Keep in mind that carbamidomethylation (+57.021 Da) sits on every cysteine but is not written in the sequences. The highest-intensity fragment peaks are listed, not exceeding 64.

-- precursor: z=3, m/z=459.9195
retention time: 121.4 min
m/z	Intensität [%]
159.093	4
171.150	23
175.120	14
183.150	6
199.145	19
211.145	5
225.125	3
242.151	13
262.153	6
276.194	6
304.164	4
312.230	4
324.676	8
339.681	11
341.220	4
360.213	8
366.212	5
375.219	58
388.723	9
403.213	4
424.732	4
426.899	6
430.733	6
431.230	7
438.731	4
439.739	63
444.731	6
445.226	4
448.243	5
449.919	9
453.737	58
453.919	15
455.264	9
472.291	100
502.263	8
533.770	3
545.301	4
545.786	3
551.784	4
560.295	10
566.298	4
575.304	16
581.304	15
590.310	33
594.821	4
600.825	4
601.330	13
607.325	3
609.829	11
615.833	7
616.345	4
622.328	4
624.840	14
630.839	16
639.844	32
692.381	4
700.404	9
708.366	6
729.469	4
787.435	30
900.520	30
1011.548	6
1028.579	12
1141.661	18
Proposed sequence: no peptide assigned

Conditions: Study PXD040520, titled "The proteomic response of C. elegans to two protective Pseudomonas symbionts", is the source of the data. This one is from Caenorhabditis elegans. Peptides were produced with trypsin as the protease. Recorded with HCD fragmentation (instrument: Orbitrap Fusion Lumos).